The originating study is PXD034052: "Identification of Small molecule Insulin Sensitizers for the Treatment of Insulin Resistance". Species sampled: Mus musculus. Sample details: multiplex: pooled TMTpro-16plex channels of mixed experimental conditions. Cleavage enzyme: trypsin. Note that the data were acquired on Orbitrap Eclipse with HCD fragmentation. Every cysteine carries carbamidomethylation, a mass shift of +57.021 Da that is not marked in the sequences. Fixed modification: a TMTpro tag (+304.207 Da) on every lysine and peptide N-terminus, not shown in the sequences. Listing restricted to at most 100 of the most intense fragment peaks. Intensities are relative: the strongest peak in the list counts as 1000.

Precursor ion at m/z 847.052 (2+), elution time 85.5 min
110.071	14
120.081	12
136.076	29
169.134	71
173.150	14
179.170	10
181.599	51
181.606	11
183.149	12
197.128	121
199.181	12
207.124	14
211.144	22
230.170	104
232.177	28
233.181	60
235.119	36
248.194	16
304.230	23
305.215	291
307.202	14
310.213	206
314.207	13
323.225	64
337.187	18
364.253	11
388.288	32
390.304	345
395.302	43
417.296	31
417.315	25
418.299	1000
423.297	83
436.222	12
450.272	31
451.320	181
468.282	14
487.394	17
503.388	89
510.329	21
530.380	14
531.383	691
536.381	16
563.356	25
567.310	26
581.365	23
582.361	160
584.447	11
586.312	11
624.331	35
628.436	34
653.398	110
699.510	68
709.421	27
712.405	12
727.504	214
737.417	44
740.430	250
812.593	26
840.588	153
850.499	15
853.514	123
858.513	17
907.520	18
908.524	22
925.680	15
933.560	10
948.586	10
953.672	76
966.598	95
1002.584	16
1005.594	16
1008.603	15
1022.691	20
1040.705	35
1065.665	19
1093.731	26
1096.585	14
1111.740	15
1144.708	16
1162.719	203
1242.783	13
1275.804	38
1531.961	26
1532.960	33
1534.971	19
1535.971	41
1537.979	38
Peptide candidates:
  LLPVLISAMK (0.99)
Modified residues: only the fixed ones | Matched intensity: 79% | Protein: Vinculin (Vcl, Q64727) | Termini: one end was not made by the enzyme | Stretches of unproven order: none
Peaks accounted for: 169.134 int(PV-28), 183.149 int(LP-28), 197.128 int(PV), 211.144 int(LP), 305.215 intact tag, 310.213 int(LPV), 314.207 int(LIS), 390.304 a1, 418.299 b1, 423.297 int(LPVL), 451.320 y1, 503.388 a2, 510.329 int(PVLIS), 531.383 b2, 581.365 int(PVLISA), 582.361 y2, 628.436 b3, 653.398 y3, 699.510 a4, 727.504 b4, 740.430 y4, 812.593 a5, 840.588 b5, 853.514 y5, 925.680 a6, 948.586 y6-18, 953.672 b6, 966.598 y6, 1022.691 b7-18, 1040.705 b7, 1065.665 y7, 1093.731 b8-18, 1111.740 b8, 1144.708 y8-18, 1162.719 y8, 1242.783 b9, 1275.804 y9